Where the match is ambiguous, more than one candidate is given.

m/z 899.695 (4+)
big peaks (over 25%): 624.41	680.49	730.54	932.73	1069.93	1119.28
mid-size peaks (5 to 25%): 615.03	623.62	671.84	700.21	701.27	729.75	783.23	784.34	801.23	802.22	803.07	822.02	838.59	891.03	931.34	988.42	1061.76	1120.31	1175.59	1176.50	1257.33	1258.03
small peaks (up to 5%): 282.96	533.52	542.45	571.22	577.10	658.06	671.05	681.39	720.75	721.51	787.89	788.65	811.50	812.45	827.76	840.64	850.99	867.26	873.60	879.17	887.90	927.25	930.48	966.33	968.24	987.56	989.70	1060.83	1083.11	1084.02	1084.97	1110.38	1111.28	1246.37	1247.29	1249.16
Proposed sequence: [+229.1629]-DLLETPGQYLVYNGDLVEYDADHMAQLQR, 0.90
Formula: C156[13C]4H244N39[15N]O52S; Monoisotopic mass: 3594.7504 Da; Explained intensity: 62%; Bond coverage: 9 of 28; Organism: Mus musculus; Observed mass: 3594.751 Da
Fragment ions:
1069.93	y18++
1119.28	y19++
932.73	y24+++
680.49	b10++
988.42	y17++
623.62	b9++
1175.59	y20++
801.23	b5
729.75	b11++ or y12-H2O++
931.34	y16++
784.34	y20+++ or b5-NH3
615.03	y5 or y16-H2O+++
802.22	b5 M+1
700.21	b4
838.59	y21+++
783.23	b5-H2O
571.22	b3
1246.37	b9
1247.29	b9 M+1

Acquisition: In terms of species, the sample is from Mus musculus. For digestion, trypsin was used. Which fragmentation method? CID. MS2 resolution: low (0.5 m/z tolerance).